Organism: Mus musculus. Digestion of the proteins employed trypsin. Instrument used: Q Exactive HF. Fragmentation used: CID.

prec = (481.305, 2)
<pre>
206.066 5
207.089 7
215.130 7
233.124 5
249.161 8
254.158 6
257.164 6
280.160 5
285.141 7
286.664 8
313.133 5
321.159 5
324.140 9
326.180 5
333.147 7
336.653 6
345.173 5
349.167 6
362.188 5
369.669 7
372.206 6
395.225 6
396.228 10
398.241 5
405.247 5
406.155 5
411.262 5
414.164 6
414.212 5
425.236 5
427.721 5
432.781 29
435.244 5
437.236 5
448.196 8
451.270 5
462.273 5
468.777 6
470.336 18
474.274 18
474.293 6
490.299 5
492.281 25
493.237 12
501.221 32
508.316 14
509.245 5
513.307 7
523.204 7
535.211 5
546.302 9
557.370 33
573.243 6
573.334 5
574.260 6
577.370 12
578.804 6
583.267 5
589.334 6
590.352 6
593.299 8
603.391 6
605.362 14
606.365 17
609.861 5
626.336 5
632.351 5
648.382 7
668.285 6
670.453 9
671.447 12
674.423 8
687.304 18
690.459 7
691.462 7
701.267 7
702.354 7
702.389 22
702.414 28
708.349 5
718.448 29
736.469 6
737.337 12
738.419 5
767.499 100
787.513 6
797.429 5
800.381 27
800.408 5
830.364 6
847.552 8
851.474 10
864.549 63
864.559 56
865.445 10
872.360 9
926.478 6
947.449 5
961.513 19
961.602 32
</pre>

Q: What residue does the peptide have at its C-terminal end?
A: That is lysine (K).

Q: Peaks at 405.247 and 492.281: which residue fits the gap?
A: With a residue mass of 87.032, serine (S) matches the gap of 87.034.

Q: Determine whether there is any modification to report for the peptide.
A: No reportable modification.

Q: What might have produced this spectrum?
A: PPPISPIIK
Confidence in the match: 99%

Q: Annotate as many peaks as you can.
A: 767.50 (y7), 864.56 (y8), 557.37 (y5), 961.60 (p), 432.78 (y8 2+), 702.41 (b7), 492.28 (b5), 474.27 (b5-H2O), 470.34 (y4), 508.32 (internal-PISPI), 605.36 (internal-PPISPI), 670.45 (y6), 674.42 (a7), 589.33 (b6), 411.26 (internal-ISPI), 405.25 (b4)

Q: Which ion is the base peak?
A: m/z 767.499 is identified as y7, representing the last 7 residues (PISPIIK), charge 1+.

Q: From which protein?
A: Cdc42 effector protein 1 (Cdc42ep1, Q91W92), residues 109 to 117.

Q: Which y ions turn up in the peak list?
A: y4, y5, y6, y7 and y8.

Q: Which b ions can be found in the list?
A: b4, b5, b6 and b7.